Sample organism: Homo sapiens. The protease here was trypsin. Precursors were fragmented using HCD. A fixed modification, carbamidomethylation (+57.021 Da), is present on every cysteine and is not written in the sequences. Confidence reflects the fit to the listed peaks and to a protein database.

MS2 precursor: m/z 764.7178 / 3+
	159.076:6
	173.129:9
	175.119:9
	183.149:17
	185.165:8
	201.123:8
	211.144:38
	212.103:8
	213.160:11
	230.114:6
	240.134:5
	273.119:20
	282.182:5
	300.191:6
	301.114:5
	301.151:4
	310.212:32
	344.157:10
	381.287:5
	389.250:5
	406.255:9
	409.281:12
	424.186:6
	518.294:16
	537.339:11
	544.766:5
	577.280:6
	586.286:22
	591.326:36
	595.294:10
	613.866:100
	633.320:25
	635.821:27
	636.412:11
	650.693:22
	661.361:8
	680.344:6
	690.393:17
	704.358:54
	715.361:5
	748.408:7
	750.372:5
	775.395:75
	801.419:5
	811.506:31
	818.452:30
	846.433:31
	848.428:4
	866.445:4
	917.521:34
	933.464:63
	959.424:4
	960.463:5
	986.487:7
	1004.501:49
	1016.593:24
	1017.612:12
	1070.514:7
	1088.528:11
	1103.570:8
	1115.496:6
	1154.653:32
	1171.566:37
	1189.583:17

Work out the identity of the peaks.
175.119 y1 +R, 389.250 y3 +TL, 518.294 y4 +E, 633.320 y5 +D, 704.358 y6 +A, 775.395 y7 +A, 846.433 y8 +A, 933.464 y9 +S, 1004.501 y10 +A, 1103.570 y11 +V, 213.160 b2 +VL, 300.191 b3 +S, 661.361 b6 +LTM[+15.9949], 960.463 b9 +SPD, 1088.528 b11 +GA, 1189.583 b12 +T, 986.487 y10-H2O, 282.182 b3-H2O, 1070.514 b11-H2O, 1171.566 b12-H2O, 185.165 a2, 159.076 int AS, 173.129 int LS-CO, 201.123 int LS, 212.103 int GAT-H2O, 230.114 int GAT, 301.151 int ASAA

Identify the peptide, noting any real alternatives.
VLSLTM[+15.9949]SPDGATVASAAADETLR - 99%

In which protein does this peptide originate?
Cell division cycle protein 20 homolog (CDC20, Q12834), residues 446 to 468.

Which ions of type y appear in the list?
y1, y3, y4, y5, y6, y7, y8, y9, y10 and y11.